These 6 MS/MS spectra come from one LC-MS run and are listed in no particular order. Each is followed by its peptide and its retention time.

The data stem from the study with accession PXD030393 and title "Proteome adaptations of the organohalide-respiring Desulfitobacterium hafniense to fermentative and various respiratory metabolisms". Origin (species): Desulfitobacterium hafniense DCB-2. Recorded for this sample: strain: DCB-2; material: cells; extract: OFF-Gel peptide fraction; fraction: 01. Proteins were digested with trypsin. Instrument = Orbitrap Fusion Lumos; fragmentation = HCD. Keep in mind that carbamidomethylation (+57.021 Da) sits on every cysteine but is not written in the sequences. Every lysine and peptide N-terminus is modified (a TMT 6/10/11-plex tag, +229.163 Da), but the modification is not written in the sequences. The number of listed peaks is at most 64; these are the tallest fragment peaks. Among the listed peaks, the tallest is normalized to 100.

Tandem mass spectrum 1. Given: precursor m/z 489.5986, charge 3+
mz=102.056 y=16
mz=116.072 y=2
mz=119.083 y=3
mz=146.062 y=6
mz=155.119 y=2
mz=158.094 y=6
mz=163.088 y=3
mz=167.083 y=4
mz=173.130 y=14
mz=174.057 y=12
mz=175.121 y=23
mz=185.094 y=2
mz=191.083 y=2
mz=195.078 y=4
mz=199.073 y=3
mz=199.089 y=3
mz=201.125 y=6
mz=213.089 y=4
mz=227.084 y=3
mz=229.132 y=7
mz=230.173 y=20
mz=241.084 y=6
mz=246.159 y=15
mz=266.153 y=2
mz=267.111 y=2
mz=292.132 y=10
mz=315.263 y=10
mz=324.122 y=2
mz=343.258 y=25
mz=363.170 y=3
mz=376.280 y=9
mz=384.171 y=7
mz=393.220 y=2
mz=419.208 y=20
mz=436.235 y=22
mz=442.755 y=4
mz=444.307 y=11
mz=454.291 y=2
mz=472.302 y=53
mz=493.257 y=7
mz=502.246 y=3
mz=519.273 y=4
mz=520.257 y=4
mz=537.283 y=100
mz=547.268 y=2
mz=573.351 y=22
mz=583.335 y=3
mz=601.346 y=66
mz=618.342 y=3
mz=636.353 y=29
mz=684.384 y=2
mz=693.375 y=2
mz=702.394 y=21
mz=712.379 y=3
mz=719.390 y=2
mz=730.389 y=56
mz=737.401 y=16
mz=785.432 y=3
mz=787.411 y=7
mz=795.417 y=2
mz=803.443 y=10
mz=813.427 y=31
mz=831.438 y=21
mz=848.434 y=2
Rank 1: LEEETVTW[Trp->Kynurenin]AR, 0.90
Peak annotations:
mz=102.056 y=16 label=immonium E
mz=116.072 y=2 label=?
mz=119.083 y=3 label=?
mz=146.062 y=6 label=?
mz=155.119 y=2 label=?
mz=158.094 y=6 label=y1-NH3
mz=163.088 y=3 label=?
mz=167.083 y=4 label=?
mz=173.130 y=14 label=int TV-CO
mz=174.057 y=12 label=?
mz=175.121 y=23 label=y1
mz=185.094 y=2 label=?
mz=191.083 y=2 label=?
mz=195.078 y=4 label=?
mz=199.073 y=3 label=?
mz=199.089 y=3 label=?
mz=201.125 y=6 label=int TV
mz=213.089 y=4 label=?
mz=227.084 y=3 label=?
mz=229.132 y=7 label=y2-NH3
mz=230.173 y=20 label=whole tag
mz=241.084 y=6 label=?
mz=246.159 y=15 label=y2
mz=266.153 y=2 label=?
mz=267.111 y=2 label=?
mz=292.132 y=10 label=int TW[Trp->Kynurenin]
mz=315.263 y=10 label=a1
mz=324.122 y=2 label=?
mz=343.258 y=25 label=b1
mz=363.170 y=3 label=int TW[Trp->Kynurenin]A
mz=376.280 y=9 label=?
mz=384.171 y=7 label=?
mz=393.220 y=2 label=?
mz=419.208 y=20 label=y3-NH3
mz=436.235 y=22 label=y3
mz=442.755 y=4 label=?
mz=444.307 y=11 label=a2
mz=454.291 y=2 label=b2-H2O
mz=472.302 y=53 label=b2
mz=493.257 y=7 label=?
mz=502.246 y=3 label=?
mz=519.273 y=4 label=y4-H2O
mz=520.257 y=4 label=y4-NH3
mz=537.283 y=100 label=y4
mz=547.268 y=2 label=?
mz=573.351 y=22 label=a3
mz=583.335 y=3 label=b3-H2O
mz=601.346 y=66 label=b3
mz=618.342 y=3 label=y5-H2O
mz=636.353 y=29 label=y5
mz=684.384 y=2 label=?
mz=693.375 y=2 label=?
mz=702.394 y=21 label=a4
mz=712.379 y=3 label=b4-H2O
mz=719.390 y=2 label=y6-H2O
mz=730.389 y=56 label=b4
mz=737.401 y=16 label=y6
mz=785.432 y=3 label=?
mz=787.411 y=7 label=?
mz=795.417 y=2 label=?
mz=803.443 y=10 label=a5
mz=813.427 y=31 label=b5-H2O
mz=831.438 y=21 label=b5
mz=848.434 y=2 label=y7-H2O
RT (min): 79.6

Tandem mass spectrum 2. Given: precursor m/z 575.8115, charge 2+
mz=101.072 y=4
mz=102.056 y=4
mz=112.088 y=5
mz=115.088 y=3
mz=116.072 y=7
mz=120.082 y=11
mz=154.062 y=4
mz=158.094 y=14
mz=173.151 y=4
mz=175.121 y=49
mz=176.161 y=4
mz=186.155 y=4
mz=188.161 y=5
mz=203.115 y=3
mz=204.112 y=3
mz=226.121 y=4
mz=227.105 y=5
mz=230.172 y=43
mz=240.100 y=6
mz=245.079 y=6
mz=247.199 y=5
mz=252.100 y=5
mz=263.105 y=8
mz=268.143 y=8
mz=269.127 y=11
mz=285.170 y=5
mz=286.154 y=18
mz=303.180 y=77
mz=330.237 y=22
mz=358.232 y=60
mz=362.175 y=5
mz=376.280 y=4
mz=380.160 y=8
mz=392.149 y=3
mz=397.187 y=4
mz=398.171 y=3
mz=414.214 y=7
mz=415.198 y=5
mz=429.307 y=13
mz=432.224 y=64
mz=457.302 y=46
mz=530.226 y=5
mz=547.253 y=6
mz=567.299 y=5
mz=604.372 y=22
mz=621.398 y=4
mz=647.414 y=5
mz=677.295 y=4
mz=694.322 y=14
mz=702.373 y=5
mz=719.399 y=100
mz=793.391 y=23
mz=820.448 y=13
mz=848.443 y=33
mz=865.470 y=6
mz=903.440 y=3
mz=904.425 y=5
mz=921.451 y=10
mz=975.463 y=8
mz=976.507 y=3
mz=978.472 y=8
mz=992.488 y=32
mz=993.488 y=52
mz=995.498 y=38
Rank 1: QVFDEQR, 0.99
Peak annotations:
mz=101.072 y=4 label=immonium Q
mz=102.056 y=4 label=immonium E
mz=112.088 y=5 label=immonium R-NH3
mz=115.088 y=3 label=?
mz=116.072 y=7 label=?
mz=120.082 y=11 label=immonium F
mz=154.062 y=4 label=?
mz=158.094 y=14 label=y1-NH3
mz=173.151 y=4 label=?
mz=175.121 y=49 label=y1
mz=176.161 y=4 label=?
mz=186.155 y=4 label=?
mz=188.161 y=5 label=?
mz=203.115 y=3 label=?
mz=204.112 y=3 label=?
mz=226.121 y=4 label=?
mz=227.105 y=5 label=?
mz=230.172 y=43 label=whole tag
mz=240.100 y=6 label=?
mz=245.079 y=6 label=int DE
mz=247.199 y=5 label=?
mz=252.100 y=5 label=?
mz=263.105 y=8 label=int FD
mz=268.143 y=8 label=?
mz=269.127 y=11 label=?
mz=285.170 y=5 label=y2-H2O
mz=286.154 y=18 label=y2-NH3
mz=303.180 y=77 label=y2
mz=330.237 y=22 label=a1
mz=358.232 y=60 label=b1
mz=362.175 y=5 label=int VFD
mz=376.280 y=4 label=?
mz=380.160 y=8 label=?
mz=392.149 y=3 label=int FDE
mz=397.187 y=4 label=?
mz=398.171 y=3 label=?
mz=414.214 y=7 label=y3-H2O
mz=415.198 y=5 label=y3-NH3
mz=429.307 y=13 label=a2
mz=432.224 y=64 label=y3
mz=457.302 y=46 label=b2
mz=530.226 y=5 label=y4-NH3
mz=547.253 y=6 label=y4
mz=567.299 y=5 label=p-NH3^2
mz=604.372 y=22 label=b3
mz=621.398 y=4 label=?
mz=647.414 y=5 label=?
mz=677.295 y=4 label=y5-NH3
mz=694.322 y=14 label=y5
mz=702.373 y=5 label=b4-NH3
mz=719.399 y=100 label=b4
mz=793.391 y=23 label=y6
mz=820.448 y=13 label=a5
mz=848.443 y=33 label=b5
mz=865.470 y=6 label=?
mz=903.440 y=3 label=?
mz=904.425 y=5 label=?
mz=921.451 y=10 label=?
mz=975.463 y=8 label=?
mz=976.507 y=3 label=b6
mz=978.472 y=8 label=?
mz=992.488 y=32 label=?
mz=993.488 y=52 label=?
mz=995.498 y=38 label=?
RT (min): 60.0

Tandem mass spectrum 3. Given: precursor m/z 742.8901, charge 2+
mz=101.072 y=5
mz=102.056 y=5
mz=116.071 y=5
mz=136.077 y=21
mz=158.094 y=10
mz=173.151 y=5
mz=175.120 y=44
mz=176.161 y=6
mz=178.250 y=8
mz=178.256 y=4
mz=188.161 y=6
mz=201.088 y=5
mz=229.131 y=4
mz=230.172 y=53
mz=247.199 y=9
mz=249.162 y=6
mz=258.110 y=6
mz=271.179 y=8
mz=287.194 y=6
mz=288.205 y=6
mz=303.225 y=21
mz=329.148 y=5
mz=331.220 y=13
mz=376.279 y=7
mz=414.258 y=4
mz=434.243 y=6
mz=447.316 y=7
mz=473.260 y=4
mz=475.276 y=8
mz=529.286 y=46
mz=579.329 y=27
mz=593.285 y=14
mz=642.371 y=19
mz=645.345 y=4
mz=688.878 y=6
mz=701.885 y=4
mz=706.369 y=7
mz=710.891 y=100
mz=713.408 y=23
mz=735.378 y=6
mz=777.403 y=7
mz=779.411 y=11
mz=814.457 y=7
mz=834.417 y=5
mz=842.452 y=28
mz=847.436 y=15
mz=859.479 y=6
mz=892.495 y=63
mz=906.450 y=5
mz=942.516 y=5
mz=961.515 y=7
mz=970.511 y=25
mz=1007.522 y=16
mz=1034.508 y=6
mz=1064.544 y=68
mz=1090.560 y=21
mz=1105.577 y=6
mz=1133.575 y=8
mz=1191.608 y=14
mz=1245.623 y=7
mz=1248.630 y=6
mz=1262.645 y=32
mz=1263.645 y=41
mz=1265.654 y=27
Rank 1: TM[Oxidation]DIAEQYLR, 0.99
Peak annotations:
mz=101.072 y=5 label=immonium Q
mz=102.056 y=5 label=immonium E
mz=116.071 y=5 label=?
mz=136.077 y=21 label=immonium Y
mz=158.094 y=10 label=y1-NH3
mz=173.151 y=5 label=?
mz=175.120 y=44 label=y1
mz=176.161 y=6 label=?
mz=178.250 y=8 label=?
mz=178.256 y=4 label=?
mz=188.161 y=6 label=?
mz=201.088 y=5 label=?
mz=229.131 y=4 label=?
mz=230.172 y=53 label=whole tag
mz=247.199 y=9 label=?
mz=249.162 y=6 label=?
mz=258.110 y=6 label=?
mz=271.179 y=8 label=y2-NH3
mz=287.194 y=6 label=?
mz=288.205 y=6 label=y2
mz=303.225 y=21 label=a1
mz=329.148 y=5 label=int AEQ
mz=331.220 y=13 label=b1
mz=376.279 y=7 label=?
mz=414.258 y=4 label=b2-CH4SO
mz=434.243 y=6 label=y3-NH3
mz=447.316 y=7 label=?
mz=473.260 y=4 label=?
mz=475.276 y=8 label=?
mz=529.286 y=46 label=b3-CH4SO
mz=579.329 y=27 label=y4
mz=593.285 y=14 label=b3
mz=642.371 y=19 label=b4-CH4SO
mz=645.345 y=4 label=?
mz=688.878 y=6 label=?
mz=701.885 y=4 label=?
mz=706.369 y=7 label=b4
mz=710.891 y=100 label=p-CH4SO^2
mz=713.408 y=23 label=b5-CH4SO
mz=735.378 y=6 label=?
mz=777.403 y=7 label=b5
mz=779.411 y=11 label=y6
mz=814.457 y=7 label=?
mz=834.417 y=5 label=?
mz=842.452 y=28 label=b6-CH4SO
mz=847.436 y=15 label=?
mz=859.479 y=6 label=?
mz=892.495 y=63 label=y7
mz=906.450 y=5 label=b6
mz=942.516 y=5 label=?
mz=961.515 y=7 label=?
mz=970.511 y=25 label=b7-CH4SO
mz=1007.522 y=16 label=y8
mz=1034.508 y=6 label=b7
mz=1064.544 y=68 label=?
mz=1090.560 y=21 label=y9-CH4SO
mz=1105.577 y=6 label=?
mz=1133.575 y=8 label=b8-CH4SO
mz=1191.608 y=14 label=?
mz=1245.623 y=7 label=?
mz=1248.630 y=6 label=?
mz=1262.645 y=32 label=?
mz=1263.645 y=41 label=?
mz=1265.654 y=27 label=?
RT (min): 79.7

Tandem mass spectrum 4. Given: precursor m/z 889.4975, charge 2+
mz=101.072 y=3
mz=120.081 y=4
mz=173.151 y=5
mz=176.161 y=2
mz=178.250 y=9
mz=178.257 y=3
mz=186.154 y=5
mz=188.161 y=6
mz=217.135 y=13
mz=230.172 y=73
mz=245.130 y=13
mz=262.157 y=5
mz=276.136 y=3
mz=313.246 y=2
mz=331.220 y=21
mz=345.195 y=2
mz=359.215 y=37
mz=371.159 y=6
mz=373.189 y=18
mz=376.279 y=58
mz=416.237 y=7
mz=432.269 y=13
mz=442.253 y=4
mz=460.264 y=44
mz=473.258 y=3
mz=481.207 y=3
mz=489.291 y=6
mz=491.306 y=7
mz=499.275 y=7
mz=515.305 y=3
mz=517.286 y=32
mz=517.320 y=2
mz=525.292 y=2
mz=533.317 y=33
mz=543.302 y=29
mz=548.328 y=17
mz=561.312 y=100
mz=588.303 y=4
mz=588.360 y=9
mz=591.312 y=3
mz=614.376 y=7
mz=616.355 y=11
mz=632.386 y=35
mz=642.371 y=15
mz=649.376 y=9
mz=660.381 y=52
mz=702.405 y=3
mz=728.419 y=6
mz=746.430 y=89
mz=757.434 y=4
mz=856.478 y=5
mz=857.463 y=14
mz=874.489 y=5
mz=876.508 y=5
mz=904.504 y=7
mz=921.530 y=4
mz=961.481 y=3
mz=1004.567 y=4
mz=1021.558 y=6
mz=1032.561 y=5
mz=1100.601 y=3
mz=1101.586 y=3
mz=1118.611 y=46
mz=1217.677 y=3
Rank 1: ETTVPFQPTGDK, 0.99
Peak annotations:
mz=101.072 y=3 label=immonium Q
mz=120.081 y=4 label=immonium F
mz=173.151 y=5 label=?
mz=176.161 y=2 label=?
mz=178.250 y=9 label=?
mz=178.257 y=3 label=?
mz=186.154 y=5 label=?
mz=188.161 y=6 label=?
mz=217.135 y=13 label=int PF-CO
mz=230.172 y=73 label=whole tag
mz=245.130 y=13 label=int PF
mz=262.157 y=5 label=?
mz=276.136 y=3 label=int FQ
mz=313.246 y=2 label=?
mz=331.220 y=21 label=a1
mz=345.195 y=2 label=?
mz=359.215 y=37 label=b1
mz=371.159 y=6 label=int PTGD
mz=373.189 y=18 label=int PFQ
mz=376.279 y=58 label=y1
mz=416.237 y=7 label=?
mz=432.269 y=13 label=a2
mz=442.253 y=4 label=b2-H2O
mz=460.264 y=44 label=b2
mz=473.258 y=3 label=?
mz=481.207 y=3 label=?
mz=489.291 y=6 label=?
mz=491.306 y=7 label=y2
mz=499.275 y=7 label=?
mz=515.305 y=3 label=?
mz=517.286 y=32 label=?
mz=517.320 y=2 label=?
mz=525.292 y=2 label=?
mz=533.317 y=33 label=a3
mz=543.302 y=29 label=b3-H2O
mz=548.328 y=17 label=y3
mz=561.312 y=100 label=b3
mz=588.303 y=4 label=?
mz=588.360 y=9 label=?
mz=591.312 y=3 label=?
mz=614.376 y=7 label=?
mz=616.355 y=11 label=?
mz=632.386 y=35 label=a4
mz=642.371 y=15 label=b4-H2O
mz=649.376 y=9 label=y4
mz=660.381 y=52 label=b4
mz=702.405 y=3 label=?
mz=728.419 y=6 label=y5-H2O
mz=746.430 y=89 label=y5
mz=757.434 y=4 label=b5
mz=856.478 y=5 label=y6-H2O
mz=857.463 y=14 label=y6-NH3
mz=874.489 y=5 label=y6
mz=876.508 y=5 label=a6
mz=904.504 y=7 label=b6
mz=921.530 y=4 label=?
mz=961.481 y=3 label=?
mz=1004.567 y=4 label=a7
mz=1021.558 y=6 label=y7
mz=1032.561 y=5 label=b7
mz=1100.601 y=3 label=y8-H2O
mz=1101.586 y=3 label=y8-NH3
mz=1118.611 y=46 label=y8
mz=1217.677 y=3 label=y9
RT (min): 79.1

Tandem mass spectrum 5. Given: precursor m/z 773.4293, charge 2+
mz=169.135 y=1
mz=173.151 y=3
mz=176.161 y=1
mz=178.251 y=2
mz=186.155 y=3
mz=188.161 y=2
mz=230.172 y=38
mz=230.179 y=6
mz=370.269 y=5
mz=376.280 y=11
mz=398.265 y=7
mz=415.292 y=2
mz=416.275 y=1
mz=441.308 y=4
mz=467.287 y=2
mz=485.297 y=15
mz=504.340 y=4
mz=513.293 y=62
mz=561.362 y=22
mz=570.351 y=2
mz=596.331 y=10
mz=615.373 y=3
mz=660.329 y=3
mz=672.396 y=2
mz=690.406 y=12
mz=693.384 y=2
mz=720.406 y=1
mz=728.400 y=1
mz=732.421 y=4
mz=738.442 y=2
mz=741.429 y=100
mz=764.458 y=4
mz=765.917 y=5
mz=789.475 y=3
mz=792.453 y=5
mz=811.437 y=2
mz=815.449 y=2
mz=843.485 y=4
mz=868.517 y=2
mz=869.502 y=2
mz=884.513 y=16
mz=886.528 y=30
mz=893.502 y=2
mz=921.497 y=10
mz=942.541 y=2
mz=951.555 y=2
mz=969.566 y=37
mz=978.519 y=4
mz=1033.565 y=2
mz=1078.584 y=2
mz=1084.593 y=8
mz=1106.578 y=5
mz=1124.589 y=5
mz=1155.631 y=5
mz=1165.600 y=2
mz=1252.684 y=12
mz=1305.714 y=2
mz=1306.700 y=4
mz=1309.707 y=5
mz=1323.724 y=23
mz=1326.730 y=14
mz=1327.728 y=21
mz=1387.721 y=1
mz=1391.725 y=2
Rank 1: PADM[Oxidation]PVEGQK, 0.99
Peak annotations:
mz=169.135 y=1 label=?
mz=173.151 y=3 label=?
mz=176.161 y=1 label=?
mz=178.251 y=2 label=?
mz=186.155 y=3 label=?
mz=188.161 y=2 label=?
mz=230.172 y=38 label=whole tag
mz=230.179 y=6 label=?
mz=370.269 y=5 label=a2
mz=376.280 y=11 label=y1
mz=398.265 y=7 label=b2
mz=415.292 y=2 label=?
mz=416.275 y=1 label=?
mz=441.308 y=4 label=?
mz=467.287 y=2 label=?
mz=485.297 y=15 label=a3
mz=504.340 y=4 label=y2
mz=513.293 y=62 label=b3
mz=561.362 y=22 label=y3
mz=570.351 y=2 label=?
mz=596.331 y=10 label=b4-CH4SO
mz=615.373 y=3 label=?
mz=660.329 y=3 label=b4
mz=672.396 y=2 label=y4-H2O
mz=690.406 y=12 label=y4
mz=693.384 y=2 label=b5-CH4SO
mz=720.406 y=1 label=?
mz=728.400 y=1 label=?
mz=732.421 y=4 label=?
mz=738.442 y=2 label=?
mz=741.429 y=100 label=p-CH4SO^2
mz=764.458 y=4 label=?
mz=765.917 y=5 label=?
mz=789.475 y=3 label=y5
mz=792.453 y=5 label=b6-CH4SO
mz=811.437 y=2 label=?
mz=815.449 y=2 label=?
mz=843.485 y=4 label=?
mz=868.517 y=2 label=y6-H2O
mz=869.502 y=2 label=y6-NH3
mz=884.513 y=16 label=?
mz=886.528 y=30 label=y6
mz=893.502 y=2 label=?
mz=921.497 y=10 label=b7-CH4SO
mz=942.541 y=2 label=?
mz=951.555 y=2 label=?
mz=969.566 y=37 label=y7-CH4SO
mz=978.519 y=4 label=b8-CH4SO
mz=1033.565 y=2 label=y7
mz=1078.584 y=2 label=?
mz=1084.593 y=8 label=y8-CH4SO
mz=1106.578 y=5 label=b9-CH4SO
mz=1124.589 y=5 label=?
mz=1155.631 y=5 label=y9-CH4SO
mz=1165.600 y=2 label=?
mz=1252.684 y=12 label=?
mz=1305.714 y=2 label=?
mz=1306.700 y=4 label=?
mz=1309.707 y=5 label=?
mz=1323.724 y=23 label=?
mz=1326.730 y=14 label=?
mz=1327.728 y=21 label=?
mz=1387.721 y=1 label=?
mz=1391.725 y=2 label=?
RT (min): 59.0

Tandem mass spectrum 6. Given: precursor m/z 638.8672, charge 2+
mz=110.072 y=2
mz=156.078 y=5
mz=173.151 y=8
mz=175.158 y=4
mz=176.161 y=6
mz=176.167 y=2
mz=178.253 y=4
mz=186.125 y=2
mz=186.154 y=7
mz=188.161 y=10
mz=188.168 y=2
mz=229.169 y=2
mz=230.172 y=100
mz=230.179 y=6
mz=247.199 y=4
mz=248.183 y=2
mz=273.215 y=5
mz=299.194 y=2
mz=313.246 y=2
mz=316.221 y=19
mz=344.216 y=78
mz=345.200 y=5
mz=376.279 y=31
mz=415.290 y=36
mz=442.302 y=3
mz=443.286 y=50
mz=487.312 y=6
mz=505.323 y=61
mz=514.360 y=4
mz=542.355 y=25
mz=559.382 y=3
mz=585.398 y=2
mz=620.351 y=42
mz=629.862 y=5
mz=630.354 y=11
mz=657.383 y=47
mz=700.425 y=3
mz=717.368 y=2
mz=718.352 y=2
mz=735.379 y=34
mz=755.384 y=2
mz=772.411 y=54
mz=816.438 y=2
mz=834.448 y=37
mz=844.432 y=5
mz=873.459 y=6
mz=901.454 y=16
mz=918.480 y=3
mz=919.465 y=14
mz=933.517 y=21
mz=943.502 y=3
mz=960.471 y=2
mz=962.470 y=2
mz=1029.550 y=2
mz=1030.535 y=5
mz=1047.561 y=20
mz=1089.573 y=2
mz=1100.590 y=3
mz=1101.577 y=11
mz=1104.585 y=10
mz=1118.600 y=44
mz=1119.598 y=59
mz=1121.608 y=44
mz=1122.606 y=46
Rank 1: NVVDDEK, 0.99
Peak annotations:
mz=110.072 y=2 label=?
mz=156.078 y=5 label=?
mz=173.151 y=8 label=?
mz=175.158 y=4 label=?
mz=176.161 y=6 label=?
mz=176.167 y=2 label=?
mz=178.253 y=4 label=?
mz=186.125 y=2 label=?
mz=186.154 y=7 label=?
mz=188.161 y=10 label=?
mz=188.168 y=2 label=?
mz=229.169 y=2 label=?
mz=230.172 y=100 label=whole tag
mz=230.179 y=6 label=?
mz=247.199 y=4 label=?
mz=248.183 y=2 label=?
mz=273.215 y=5 label=?
mz=299.194 y=2 label=?
mz=313.246 y=2 label=?
mz=316.221 y=19 label=a1
mz=344.216 y=78 label=b1
mz=345.200 y=5 label=?
mz=376.279 y=31 label=y1
mz=415.290 y=36 label=a2
mz=442.302 y=3 label=?
mz=443.286 y=50 label=b2
mz=487.312 y=6 label=y2-H2O
mz=505.323 y=61 label=y2
mz=514.360 y=4 label=a3
mz=542.355 y=25 label=b3
mz=559.382 y=3 label=?
mz=585.398 y=2 label=?
mz=620.351 y=42 label=y3
mz=629.862 y=5 label=p-H2O^2
mz=630.354 y=11 label=p-NH3^2
mz=657.383 y=47 label=b4
mz=700.425 y=3 label=?
mz=717.368 y=2 label=y4-H2O
mz=718.352 y=2 label=y4-NH3
mz=735.379 y=34 label=y4
mz=755.384 y=2 label=b5-NH3
mz=772.411 y=54 label=b5
mz=816.438 y=2 label=y5-H2O
mz=834.448 y=37 label=y5
mz=844.432 y=5 label=?
mz=873.459 y=6 label=a6
mz=901.454 y=16 label=b6
mz=918.480 y=3 label=?
mz=919.465 y=14 label=?
mz=933.517 y=21 label=y6
mz=943.502 y=3 label=?
mz=960.471 y=2 label=?
mz=962.470 y=2 label=?
mz=1029.550 y=2 label=?
mz=1030.535 y=5 label=?
mz=1047.561 y=20 label=?
mz=1089.573 y=2 label=?
mz=1100.590 y=3 label=?
mz=1101.577 y=11 label=?
mz=1104.585 y=10 label=?
mz=1118.600 y=44 label=?
mz=1119.598 y=59 label=?
mz=1121.608 y=44 label=?
mz=1122.606 y=46 label=?
RT (min): 60.6